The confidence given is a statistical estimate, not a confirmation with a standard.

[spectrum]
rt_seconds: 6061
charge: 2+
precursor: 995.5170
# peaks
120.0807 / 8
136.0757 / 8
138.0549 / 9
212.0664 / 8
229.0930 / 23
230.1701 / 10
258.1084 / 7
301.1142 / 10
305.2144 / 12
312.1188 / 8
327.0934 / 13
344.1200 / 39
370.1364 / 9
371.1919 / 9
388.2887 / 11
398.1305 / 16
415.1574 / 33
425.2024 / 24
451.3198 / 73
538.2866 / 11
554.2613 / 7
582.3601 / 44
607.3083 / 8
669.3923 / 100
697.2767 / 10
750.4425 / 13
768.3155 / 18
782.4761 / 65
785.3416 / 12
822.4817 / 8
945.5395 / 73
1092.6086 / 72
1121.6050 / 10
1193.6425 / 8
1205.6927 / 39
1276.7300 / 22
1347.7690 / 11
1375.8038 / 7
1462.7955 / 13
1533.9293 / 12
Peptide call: NNDALDAALFYLSMK(+304.21)
Confidence in the match: firm
Modifications: a TMTpro tag on K15; Formula: C83[13C]7H141N19[15N]2O27S; Theoretical neutral mass: 1989.0202 Da; Error: -0.4 ppm; Explained intensity: 83%; Cleavages seen: 13 of 14; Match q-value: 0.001; Protein: Dmx-like 2 (Dmxl2, F1M3W5); Location: 1661-1675; Taxon: Rattus norvegicus; Measured neutral mass: 1989.019 Da; Residues whose order the peaks leave open: none
Fragment ions:
| m/z | ion |
|---|---|
| 120.0807 | Imm-F |
| 136.0757 | Imm-Y |
| 212.0664 | b2-17 |
| 229.0930 | b2 |
| 258.1084 | internal DAA |
| 301.1142 | internal NDA |
| 305.2144 | whole tag |
| 327.0934 | b3-17 |
| 344.1200 | b3 |
| 371.1919 | internal ALDA |
| 398.1305 | b4-17 |
| 415.1574 | b4 |
| 451.3198 | y1 |
| 582.3601 | y2 |
| 669.3923 | y3 |
| 697.2767 | b7-17 |
| 768.3155 | b8-17 |
| 782.4761 | y4 |
| 785.3416 | b8 |
| 945.5395 | y5 |
| 1092.6086 | y6 |
| 1205.6927 | y7 |
| 1276.7300 | y8 |
| 1347.7690 | y9 |
| 1462.7955 | y10 |

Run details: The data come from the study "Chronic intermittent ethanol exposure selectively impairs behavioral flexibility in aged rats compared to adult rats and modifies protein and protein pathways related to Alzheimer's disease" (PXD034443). Taxon: Rattus norvegicus. Hippocampus homogenized in 8 M urea/HEPES by sonication, reduced with TCEP, alkylated with iodoacetamide, trypsin digested; TMTpro labelled, fractionated, phosphopeptides enriched for phospho runs; analysed on Q Exactive HF. Experimental condition: material: hippocampus; time: aged (70 weeks old at start); tmt mix: ethanol gavage and water gavage rats; fraction: 17. The proteins underwent trypsin digestion. The instrument was Q Exactive HF.